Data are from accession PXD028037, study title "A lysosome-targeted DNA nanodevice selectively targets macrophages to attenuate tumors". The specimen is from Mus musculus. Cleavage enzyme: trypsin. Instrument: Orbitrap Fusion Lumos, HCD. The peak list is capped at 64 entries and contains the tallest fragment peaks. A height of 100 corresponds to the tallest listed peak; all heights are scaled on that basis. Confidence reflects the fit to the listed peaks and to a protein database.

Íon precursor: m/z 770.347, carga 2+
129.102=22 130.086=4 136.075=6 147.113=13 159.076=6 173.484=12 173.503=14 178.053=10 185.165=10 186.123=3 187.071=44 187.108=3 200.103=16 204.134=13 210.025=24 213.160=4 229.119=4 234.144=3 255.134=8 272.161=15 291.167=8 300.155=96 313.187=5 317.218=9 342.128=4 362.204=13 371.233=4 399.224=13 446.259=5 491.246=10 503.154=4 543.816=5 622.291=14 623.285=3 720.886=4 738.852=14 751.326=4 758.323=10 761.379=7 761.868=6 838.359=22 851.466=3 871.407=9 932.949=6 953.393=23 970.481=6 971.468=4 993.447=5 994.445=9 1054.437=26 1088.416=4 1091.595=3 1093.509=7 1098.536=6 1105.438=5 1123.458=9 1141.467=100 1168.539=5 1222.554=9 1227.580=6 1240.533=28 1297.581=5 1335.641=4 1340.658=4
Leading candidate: DALVSTDSEMEAGSK
Match confidence: high
Mods: none
Elemental formula: C61H102N16O28S
Calculated mass: 1538.6770 Da
Intensity explained: 63%
Organism: Mus musculus
Order not shown by the fragments: D1-A2
Fragment assignments:
1141.467 y11
300.155 b3
187.071 b2
1240.533 y12
1054.437 y10
953.393 y9
129.102 y1-H2O
838.359 y8
272.161 a3
622.291 y6
362.204 y4
399.224 b4
147.113 y1
491.246 y5
185.165 internal LV-CO
1123.458 y11-H2O
291.167 y3
159.076 a2
213.160 internal LV
130.086 y1-NH3
751.326 y7
187.108 internal VS
234.144 y2